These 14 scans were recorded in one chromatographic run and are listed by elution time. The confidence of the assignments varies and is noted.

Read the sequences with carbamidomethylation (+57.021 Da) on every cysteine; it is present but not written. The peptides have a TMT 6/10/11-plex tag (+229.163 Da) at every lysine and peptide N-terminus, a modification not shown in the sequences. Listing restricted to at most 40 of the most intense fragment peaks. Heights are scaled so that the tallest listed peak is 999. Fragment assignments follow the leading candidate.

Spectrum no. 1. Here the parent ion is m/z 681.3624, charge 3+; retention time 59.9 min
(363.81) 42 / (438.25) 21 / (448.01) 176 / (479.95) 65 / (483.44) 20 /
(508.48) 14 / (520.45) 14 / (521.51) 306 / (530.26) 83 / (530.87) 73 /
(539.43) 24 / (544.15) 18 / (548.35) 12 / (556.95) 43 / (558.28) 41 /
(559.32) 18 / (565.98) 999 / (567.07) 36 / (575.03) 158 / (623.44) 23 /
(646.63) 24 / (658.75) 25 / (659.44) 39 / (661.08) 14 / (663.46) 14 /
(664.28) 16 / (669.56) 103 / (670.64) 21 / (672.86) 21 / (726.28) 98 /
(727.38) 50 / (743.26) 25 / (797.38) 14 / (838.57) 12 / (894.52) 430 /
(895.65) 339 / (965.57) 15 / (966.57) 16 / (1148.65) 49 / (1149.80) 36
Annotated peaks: 558.28 is y5+, 726.28 is y7+ +PA, 363.81 is y7++, 894.52 is y9+ +PA, 448.01 is y9++, 965.57 is y10+ +A, 539.43 is b9++, 1148.65 is b10+ +A, 575.03 is b10++, 623.44 is b11++ +P, 658.75 is b12++ +A, 530.26 is b9-H2O++, 565.98 is b10-H2O++, 559.32 is y5+ isotope, 727.38 is y7+ isotope, 1149.80 is b10+ isotope
Putative peptide: EATATATTTAPAPAPTQGR
Est. probability: 90%
Alternatives: -
Modifications: only the fixed ones | Formula: C83[13C]4H145N24[15N]O31 | Calculated monoisotopic mass: 2041.0643 Da | Mass error: +0.5 ppm | Backbone bonds with an ion: 5 of 18 | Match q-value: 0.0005

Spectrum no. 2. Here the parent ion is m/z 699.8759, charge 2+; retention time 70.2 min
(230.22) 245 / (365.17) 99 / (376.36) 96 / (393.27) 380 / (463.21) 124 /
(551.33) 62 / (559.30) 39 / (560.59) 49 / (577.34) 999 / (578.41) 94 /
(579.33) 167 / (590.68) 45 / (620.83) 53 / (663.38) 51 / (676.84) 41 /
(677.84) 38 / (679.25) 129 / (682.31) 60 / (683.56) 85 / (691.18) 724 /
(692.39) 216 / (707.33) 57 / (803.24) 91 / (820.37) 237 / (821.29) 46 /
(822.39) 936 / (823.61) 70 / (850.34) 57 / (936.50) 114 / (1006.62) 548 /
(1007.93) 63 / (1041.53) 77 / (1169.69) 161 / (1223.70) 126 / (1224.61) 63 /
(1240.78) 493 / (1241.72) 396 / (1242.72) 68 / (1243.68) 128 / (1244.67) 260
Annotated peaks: 376.36 is y1+ +K, 463.21 is y2+ +S, 577.34 is y3+ +N, 692.39 is y4+ +N[Deamidated], 820.37 is y5+ +Q, 1006.62 is y6+ +W, 393.27 is b1+ +Y, 579.33 is b2+ +W, 707.33 is b3+ +Q, 822.39 is b4+ +N[Deamidated], 936.50 is b5+ +N, 559.30 is y3-H2O+, 365.17 is a1+, 551.33 is a2+, 679.25 is a3+, 691.18 is precursor-H2O++, 578.41 is y3+ isotope, 821.29 is y5+ isotope
Putative peptide: YWQN[Deamidated]NSK
Est. probability: 98%
Alternatives: -
Modifications: deamidation on N4 | Formula: C58[13C]8H97N13[15N]2O18 | Calculated monoisotopic mass: 1397.7345 Da | Mass error: +2.0 ppm | Backbone bonds with an ion: 6 of 6

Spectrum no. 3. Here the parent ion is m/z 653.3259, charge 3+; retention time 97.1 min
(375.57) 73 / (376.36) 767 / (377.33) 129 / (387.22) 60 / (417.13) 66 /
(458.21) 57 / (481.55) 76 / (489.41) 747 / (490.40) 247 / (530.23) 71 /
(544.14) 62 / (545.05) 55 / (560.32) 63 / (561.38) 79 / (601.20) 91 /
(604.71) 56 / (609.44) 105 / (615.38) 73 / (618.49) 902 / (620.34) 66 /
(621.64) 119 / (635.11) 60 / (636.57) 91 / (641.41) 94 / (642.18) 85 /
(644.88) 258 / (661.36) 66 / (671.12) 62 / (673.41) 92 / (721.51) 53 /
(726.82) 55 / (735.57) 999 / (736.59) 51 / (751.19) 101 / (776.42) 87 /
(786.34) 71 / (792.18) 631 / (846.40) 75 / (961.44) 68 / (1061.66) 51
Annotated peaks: 376.36 is y1+ +K, 489.41 is y2+ +L, 671.12 is y10++, 846.40 is b5+, 961.44 is b6+ +D, 481.55 is b6++, 561.38 is b7++ +C, 735.57 is b11++, 792.18 is b12++ +L, 601.20 is b3-NH3+, 609.44 is b9-H2O++, 644.88 is b10-H2O++, 618.49 is b9++ or b3+, 377.33 is y1+ isotope
Putative peptide: MQ[Deamidated]QPMDCGGAYLK
Est. probability: 40%
Alternatives: -

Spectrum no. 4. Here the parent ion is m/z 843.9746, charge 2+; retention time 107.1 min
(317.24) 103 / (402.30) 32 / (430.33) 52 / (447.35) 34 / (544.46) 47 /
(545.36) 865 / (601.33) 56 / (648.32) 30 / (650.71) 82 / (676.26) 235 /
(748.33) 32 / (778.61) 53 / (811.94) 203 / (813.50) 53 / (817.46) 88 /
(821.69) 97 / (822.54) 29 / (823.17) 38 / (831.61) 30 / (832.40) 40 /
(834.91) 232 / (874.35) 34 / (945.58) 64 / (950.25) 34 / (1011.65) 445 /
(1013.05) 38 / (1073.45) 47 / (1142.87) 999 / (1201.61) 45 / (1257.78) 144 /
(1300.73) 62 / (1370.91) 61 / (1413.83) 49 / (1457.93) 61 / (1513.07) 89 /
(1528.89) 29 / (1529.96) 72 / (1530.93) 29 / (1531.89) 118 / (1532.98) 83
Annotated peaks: 813.50 is y7+, 1011.65 is y9+ +PT, 1142.87 is y10+ +M, 1257.78 is y11+ +D, 1370.91 is y12+ +I, 317.24 is b1+ +S, 430.33 is b2+ +I, 545.36 is b3+ +D, 676.26 is b4+ +M, 945.58 is b7+ +PTA, 1201.61 is b9+ +QQ, 1300.73 is b10+ +V, 1413.83 is b11+ +L, 1513.07 is b12+ +V, 402.30 is a2+, 648.32 is a4+, 834.91 is precursor-H2O++
Putative peptide: SIDMPTAQQVLVR
Est. probability: 99%
Alternatives: -
Modifications: only the fixed ones | Formula: C70[13C]4H128N19[15N]O22S | Calculated monoisotopic mass: 1685.9337 Da | Mass error: +0.5 ppm | Backbone bonds with an ion: 10 of 12 | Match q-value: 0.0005

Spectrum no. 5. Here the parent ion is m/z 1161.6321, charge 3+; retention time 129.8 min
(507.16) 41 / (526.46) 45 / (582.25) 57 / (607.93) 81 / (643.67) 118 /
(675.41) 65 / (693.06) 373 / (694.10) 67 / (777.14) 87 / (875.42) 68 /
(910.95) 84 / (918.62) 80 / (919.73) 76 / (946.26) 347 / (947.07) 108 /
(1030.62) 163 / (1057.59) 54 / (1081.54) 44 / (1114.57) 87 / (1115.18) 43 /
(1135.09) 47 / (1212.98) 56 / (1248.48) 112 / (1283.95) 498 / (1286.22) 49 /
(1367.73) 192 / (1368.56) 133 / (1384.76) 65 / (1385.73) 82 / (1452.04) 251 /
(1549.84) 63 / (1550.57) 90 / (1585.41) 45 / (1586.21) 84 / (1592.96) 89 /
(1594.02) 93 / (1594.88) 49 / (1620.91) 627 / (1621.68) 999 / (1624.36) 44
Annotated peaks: 582.25 is y6+, 918.62 is y10+, 1592.96 is y18+, 526.46 is b8++, 607.93 is b9++ +Y, 643.67 is b10++ +A, 1384.76 is b11+ +V, 693.06 is b11++, 777.14 is b13++ +PA, 910.95 is b16++ +PVA, 946.26 is b17++ +A, 1114.57 is b21++, 1549.84 is b31++, 507.16 is a3+, 1367.73 is b11-NH3+ or b27++, 1594.02 is y18+ isotope
Putative peptide: FASHPNPAYAVPAPVAAPAPAPVAAPAPAPVAAPQ
Est. probability: 90%
Alternatives: -
Modifications: only the fixed ones | Formula: C161[13C]4H249N40[15N]O42 | Calculated monoisotopic mass: 3481.8713 Da | Mass error: +0.9 ppm | Backbone bonds with an ion: 11 of 34 | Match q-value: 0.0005

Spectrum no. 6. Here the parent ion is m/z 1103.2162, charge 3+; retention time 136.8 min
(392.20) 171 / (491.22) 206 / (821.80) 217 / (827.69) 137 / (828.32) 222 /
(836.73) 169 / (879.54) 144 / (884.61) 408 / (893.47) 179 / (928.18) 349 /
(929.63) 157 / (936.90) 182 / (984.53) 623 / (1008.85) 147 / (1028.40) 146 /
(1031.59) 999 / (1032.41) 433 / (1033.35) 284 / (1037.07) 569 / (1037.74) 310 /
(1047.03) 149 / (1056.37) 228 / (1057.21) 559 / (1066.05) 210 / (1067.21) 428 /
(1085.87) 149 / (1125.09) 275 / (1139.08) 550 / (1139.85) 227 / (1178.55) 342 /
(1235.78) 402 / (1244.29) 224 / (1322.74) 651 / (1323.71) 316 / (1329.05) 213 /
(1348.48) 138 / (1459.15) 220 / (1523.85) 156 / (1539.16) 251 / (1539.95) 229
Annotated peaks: 392.20 is y3+ +CGR, 491.22 is y4+ +V, 1031.59 is y10+, 1178.55 is y11+ +F, 1235.78 is y12+ +G, 1322.74 is y13+ +S, 893.47 is b14++, 936.90 is b15++ +S, 1037.07 is b17++ +IS, 1139.08 is b19++ +GF, 1244.29 is b21++ +PL, 1459.15 is b26++, 1539.16 is b27++ +C, 884.61 is b14-H2O++, 928.18 is b15-H2O++, 984.53 is b16-H2O++, 1032.41 is y10+ isotope, 1323.71 is y13+ isotope
Putative peptide: AHGMVNPEFTEETLSISGFPLSGSVVCGR
Est. probability: 90%
Alternatives: -
Modifications: only the fixed ones | Formula: C141[13C]4H228N37[15N]O46S2 | Calculated monoisotopic mass: 3306.6216 Da | Mass error: +1.6 ppm | Backbone bonds with an ion: 10 of 28 | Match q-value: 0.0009

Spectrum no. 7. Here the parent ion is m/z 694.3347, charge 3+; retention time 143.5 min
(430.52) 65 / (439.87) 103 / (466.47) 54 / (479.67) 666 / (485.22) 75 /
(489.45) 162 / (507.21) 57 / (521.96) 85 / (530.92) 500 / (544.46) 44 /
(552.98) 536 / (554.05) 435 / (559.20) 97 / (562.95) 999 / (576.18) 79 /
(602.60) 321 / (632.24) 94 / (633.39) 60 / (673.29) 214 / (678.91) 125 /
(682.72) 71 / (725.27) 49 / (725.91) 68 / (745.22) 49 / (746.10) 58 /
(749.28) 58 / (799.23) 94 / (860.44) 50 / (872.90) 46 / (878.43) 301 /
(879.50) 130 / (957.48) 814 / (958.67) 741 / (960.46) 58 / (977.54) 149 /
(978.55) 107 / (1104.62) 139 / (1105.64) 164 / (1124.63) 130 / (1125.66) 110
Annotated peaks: 485.22 is y3+ +FYR, 632.24 is y4+ +F, 957.48 is y7+ +PDL, 479.67 is y7++, 1104.62 is y8+ +M[Oxidation], 552.98 is y8++, 602.60 is y9++ +V, 559.20 is b3+ +AEE, 749.28 is b4+ +W[Trp->Kynurenin], 878.43 is b5+ +E, 439.87 is b5++, 977.54 is b6+ +V, 489.45 is b6++, 1124.63 is b7+ +M[Oxidation], 562.95 is b7++, 725.27 is b10++ +PDL, 799.23 is b11++ +F, 879.50 is b5+ isotope, 978.55 is b6+ isotope, 1125.66 is b7+ isotope
Putative peptide: AEEW[Trp->Kynurenin]EVM[Oxidation]PDLFFYR
Est. probability: 90%
Alternatives: -
Modifications: oxidation to kynurenine on W4 and oxidation on M7 | Formula: C94[13C]4H138N19[15N]O28S | Calculated monoisotopic mass: 2079.9815 Da | Mass error: +0.4 ppm | Backbone bonds with an ion: 7 of 13 | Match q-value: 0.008

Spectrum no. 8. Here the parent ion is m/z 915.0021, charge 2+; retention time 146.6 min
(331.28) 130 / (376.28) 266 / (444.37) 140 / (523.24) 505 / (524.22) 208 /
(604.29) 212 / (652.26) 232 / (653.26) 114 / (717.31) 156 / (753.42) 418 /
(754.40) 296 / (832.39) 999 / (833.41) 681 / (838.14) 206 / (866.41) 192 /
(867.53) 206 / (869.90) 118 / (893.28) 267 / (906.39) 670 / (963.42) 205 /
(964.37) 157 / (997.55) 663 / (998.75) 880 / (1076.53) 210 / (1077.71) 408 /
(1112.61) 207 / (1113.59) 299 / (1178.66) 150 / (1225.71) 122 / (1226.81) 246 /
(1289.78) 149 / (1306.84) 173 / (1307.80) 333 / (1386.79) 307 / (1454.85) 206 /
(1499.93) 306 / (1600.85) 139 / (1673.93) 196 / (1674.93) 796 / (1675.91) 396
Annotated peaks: 376.28 is y1+ +K, 523.24 is y2+ +F, 652.26 is y3+ +E, 753.42 is y4+ +T, 866.41 is y5+ +L, 997.55 is y6+ +M, 1112.61 is y7+ +D, 1225.71 is y8+ +L, 331.28 is b1+ +T, 444.37 is b2+ +L, 604.29 is b3+ +C, 717.31 is b4+ +L, 832.39 is b5+ +D, 963.42 is b6+ +M, 1076.53 is b7+ +L, 906.39 is precursor-H2O++, 524.22 is y2+ isotope, 653.26 is y3+ isotope, 833.41 is b5+ isotope, 964.37 is b6+ isotope
Putative peptide: TLCLDMLTEFK
Est. probability: 99%
Alternatives: -
Modifications: only the fixed ones | Formula: C76[13C]8H139N15[15N]2O23S2 | Calculated monoisotopic mass: 1827.9880 Da | Mass error: +0.9 ppm | Backbone bonds with an ion: 10 of 10 | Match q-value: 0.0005

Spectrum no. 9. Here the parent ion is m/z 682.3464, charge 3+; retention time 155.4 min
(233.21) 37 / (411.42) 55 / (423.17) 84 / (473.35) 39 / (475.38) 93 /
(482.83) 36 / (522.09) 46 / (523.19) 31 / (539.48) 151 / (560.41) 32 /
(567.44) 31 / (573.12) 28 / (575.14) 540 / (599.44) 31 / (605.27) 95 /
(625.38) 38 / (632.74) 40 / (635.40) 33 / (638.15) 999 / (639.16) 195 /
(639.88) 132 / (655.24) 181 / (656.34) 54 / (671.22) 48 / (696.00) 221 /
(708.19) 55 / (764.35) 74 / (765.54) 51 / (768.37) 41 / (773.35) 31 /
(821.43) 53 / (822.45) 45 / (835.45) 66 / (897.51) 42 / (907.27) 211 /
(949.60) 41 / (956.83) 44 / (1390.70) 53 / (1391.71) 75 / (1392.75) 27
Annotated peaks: 233.21 is y2+ +VD, 655.24 is y6+, 768.37 is y7+ +I, 897.51 is y8+ +E, 708.19 is b4+, 821.43 is b5+ +L, 949.60 is b6+ +Q, 475.38 is b6++, 539.48 is b7++ +Q, 575.14 is b8++ +A, 1390.70 is b10+ +EI, 696.00 is b10++, 907.27 is b14++, 956.83 is b15++ +V, 638.15 is b15+++ or y6-NH3+, 656.34 is y6+ isotope
Putative peptide: GNCFLQQAEIPDPLVD
Est. probability: 90%
Alternatives: -
Modifications: only the fixed ones | Formula: C87[13C]4H142N21[15N]O29S | Calculated monoisotopic mass: 2044.0138 Da | Mass error: +1.7 ppm | Backbone bonds with an ion: 9 of 15 | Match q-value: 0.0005

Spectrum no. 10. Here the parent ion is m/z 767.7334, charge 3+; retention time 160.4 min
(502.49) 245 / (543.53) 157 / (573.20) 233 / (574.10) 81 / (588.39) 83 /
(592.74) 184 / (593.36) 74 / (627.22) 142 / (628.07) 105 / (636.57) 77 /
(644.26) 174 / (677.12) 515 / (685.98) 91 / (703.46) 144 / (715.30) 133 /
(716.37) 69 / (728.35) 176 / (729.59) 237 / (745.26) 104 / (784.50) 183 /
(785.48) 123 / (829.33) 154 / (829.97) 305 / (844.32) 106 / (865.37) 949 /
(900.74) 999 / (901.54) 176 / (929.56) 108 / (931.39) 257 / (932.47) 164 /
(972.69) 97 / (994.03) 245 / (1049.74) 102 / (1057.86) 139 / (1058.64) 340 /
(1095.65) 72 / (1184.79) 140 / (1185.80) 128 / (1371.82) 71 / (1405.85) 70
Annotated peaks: 573.20 is y6+, 644.26 is y7+ +A, 715.30 is y8+ +A, 844.32 is y9+ +E, 931.39 is y10+ +S, 728.35 is b5+, 1184.79 is b9+, 636.57 is b10++ +S, 685.98 is b11++ +V, 729.59 is b12++ +S, 829.33 is b14++ +EA, 865.37 is b15++ +A, 900.74 is b16++ +A, 677.12 is b11-H2O++, 574.10 is y6+ isotope, 716.37 is y8+ isotope, 932.47 is y10+ isotope, 1185.80 is b9+ isotope
Putative peptide: LQGEAPFLVSVSEAAAGEEPA
Est. probability: 90%
Alternatives: -
Modifications: only the fixed ones | Formula: C99[13C]4H162N23[15N]O35 | Calculated monoisotopic mass: 2300.1739 Da | Mass error: +1.9 ppm | Backbone bonds with an ion: 9 of 20 | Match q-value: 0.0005

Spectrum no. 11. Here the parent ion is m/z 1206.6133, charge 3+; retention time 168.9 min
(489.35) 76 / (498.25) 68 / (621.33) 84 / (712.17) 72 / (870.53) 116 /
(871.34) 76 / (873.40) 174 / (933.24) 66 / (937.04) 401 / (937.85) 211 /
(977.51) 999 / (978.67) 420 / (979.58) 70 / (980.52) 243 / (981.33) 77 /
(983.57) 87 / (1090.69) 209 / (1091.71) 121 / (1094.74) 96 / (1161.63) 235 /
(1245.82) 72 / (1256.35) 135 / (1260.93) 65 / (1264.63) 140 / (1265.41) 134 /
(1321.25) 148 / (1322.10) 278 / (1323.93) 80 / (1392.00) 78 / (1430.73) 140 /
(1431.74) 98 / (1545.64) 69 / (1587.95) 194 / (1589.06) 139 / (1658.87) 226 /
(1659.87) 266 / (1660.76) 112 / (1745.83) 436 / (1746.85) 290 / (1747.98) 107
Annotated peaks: 977.51 is y6+, 1090.69 is y7+ +L, 1161.63 is y8+ +A, 1260.93 is y9+ +V, 1392.00 is y10+ +M, 1587.95 is y12+ +PV, 937.04 is y15++ +PST, 980.52 is y16++ +S, 1094.74 is y18++ +DL, 621.33 is b3+ +YID, 1430.73 is b10+, 1545.64 is b11+ +D, 1658.87 is b12+ +L, 1745.83 is b13+ +S, 873.40 is b13++, 1264.63 is b21++, 1321.25 is b22++ +L, 978.67 is y6+ isotope, 1091.71 is y7+ isotope, 1431.74 is b10+ isotope, 1589.06 is y12+ isotope, 1659.87 is b12+ isotope, 1746.85 is b13+ isotope
Putative peptide: YIDYDTESDVDLSPSTPVMVALPEEFVK
Est. probability: 90%
Alternatives: -
Modifications: only the fixed ones | Formula: C158[13C]8H255N31[15N]2O54S | Calculated monoisotopic mass: 3616.8152 Da | Mass error: +0.8 ppm | Backbone bonds with an ion: 11 of 27 | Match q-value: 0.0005

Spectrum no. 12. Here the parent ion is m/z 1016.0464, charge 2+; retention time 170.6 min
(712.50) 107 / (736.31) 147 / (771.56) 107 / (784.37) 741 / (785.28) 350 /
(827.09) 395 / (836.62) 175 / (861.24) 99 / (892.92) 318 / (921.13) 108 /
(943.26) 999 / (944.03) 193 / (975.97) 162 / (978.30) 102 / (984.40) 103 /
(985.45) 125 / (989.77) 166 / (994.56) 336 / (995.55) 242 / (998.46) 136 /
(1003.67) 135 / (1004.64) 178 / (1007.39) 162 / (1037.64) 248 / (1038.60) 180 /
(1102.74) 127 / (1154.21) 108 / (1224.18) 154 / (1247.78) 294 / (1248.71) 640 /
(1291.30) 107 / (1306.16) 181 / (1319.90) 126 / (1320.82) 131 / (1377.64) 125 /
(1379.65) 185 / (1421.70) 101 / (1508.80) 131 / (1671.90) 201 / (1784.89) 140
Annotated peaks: 712.50 is y6+, 1037.64 is y9+ +PDI, 1247.78 is y11+ +PL, 784.37 is b6+, 994.56 is b8+ +PL, 1319.90 is b11+ +PDI, 1007.39 is precursor-H2O++, 785.28 is b6+ isotope, 995.55 is b8+ isotope, 1038.60 is y9+ isotope, 1320.82 is b11+ isotope
Putative peptide: GGPLTEPLPDITSYLTQ
Est. probability: 40%
Alternatives: -

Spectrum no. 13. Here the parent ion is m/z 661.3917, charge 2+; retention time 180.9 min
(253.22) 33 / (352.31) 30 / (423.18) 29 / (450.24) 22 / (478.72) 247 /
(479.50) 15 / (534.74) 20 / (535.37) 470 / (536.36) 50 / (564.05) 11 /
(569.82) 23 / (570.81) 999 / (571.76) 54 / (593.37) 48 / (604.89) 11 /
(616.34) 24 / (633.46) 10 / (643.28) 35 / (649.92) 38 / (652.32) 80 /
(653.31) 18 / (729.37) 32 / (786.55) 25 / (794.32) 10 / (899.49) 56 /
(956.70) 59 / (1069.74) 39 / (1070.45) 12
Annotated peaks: 253.22 is y2+ +AY, 423.18 is y4+ +GL, 593.37 is y6+ +GL, 616.34 is b4+, 729.37 is b5+ +L, 786.55 is b6+ +G, 899.49 is b7+ +L, 956.70 is b8+ +G, 1069.74 is b9+ +L
Putative peptide: MAALLGLGLAY
Est. probability: 90%
Alternatives: -
Modifications: only the fixed ones | Formula: C59[13C]4H105N12[15N]O15S | Calculated monoisotopic mass: 1320.7678 Da | Mass error: +0.8 ppm | Backbone bonds with an ion: 6 of 10 | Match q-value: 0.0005

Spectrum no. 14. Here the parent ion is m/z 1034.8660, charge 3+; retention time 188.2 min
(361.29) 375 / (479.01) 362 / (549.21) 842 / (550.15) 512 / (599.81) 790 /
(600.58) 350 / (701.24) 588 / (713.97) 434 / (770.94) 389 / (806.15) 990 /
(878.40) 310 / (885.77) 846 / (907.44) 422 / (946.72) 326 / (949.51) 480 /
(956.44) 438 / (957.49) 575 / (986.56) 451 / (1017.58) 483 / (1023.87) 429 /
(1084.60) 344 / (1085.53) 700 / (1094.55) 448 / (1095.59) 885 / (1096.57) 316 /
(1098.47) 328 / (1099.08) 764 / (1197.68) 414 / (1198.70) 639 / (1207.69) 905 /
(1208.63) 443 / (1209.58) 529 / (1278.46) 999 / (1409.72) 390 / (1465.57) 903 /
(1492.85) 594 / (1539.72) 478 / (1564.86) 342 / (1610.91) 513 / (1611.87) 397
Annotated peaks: 549.21 is y4+, 1094.55 is y9+, 1207.69 is y10+ +L, 1492.85 is y13+ +N[Deamidated]GI, 361.29 is b1+ +M, 701.24 is b4+ +PEN, 956.44 is b7+ +ALA, 1084.60 is b8+ +Q, 1197.68 is b9+ +I, 1539.72 is b12+ +NDL, 1610.91 is b13+ +A, 806.15 is b13++, 1098.47 is b19++, 1208.63 is y10+ isotope, 1611.87 is b13+ isotope
Putative peptide: MPENALAQINDLAN[Deamidated]GILGEDMINFLR
Est. probability: 30%
Alternatives: -

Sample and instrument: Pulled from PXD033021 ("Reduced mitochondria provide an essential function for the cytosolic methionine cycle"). Source species: Paratrimastix pyriformis. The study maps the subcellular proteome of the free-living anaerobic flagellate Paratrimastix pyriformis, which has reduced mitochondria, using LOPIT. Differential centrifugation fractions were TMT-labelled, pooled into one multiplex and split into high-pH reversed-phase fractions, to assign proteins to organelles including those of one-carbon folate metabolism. Differential centrifugation fractions (9 pellets plus cytosol); SP3 trypsin digestion; TMT10plex labelling; pooled and high-pH reversed-phase fractionated into 8 fractions; nanoLC on 50 cm EASY-Spray column, Orbitrap Fusion SPS-MS3. Sample details: material: cells; tmt channels: differential centrifugation subcellular fractions (LOPIT). Protease: trypsin. Acquired on Orbitrap Fusion with CID. Fragments were measured at unit resolution, so match them within 0.5 m/z.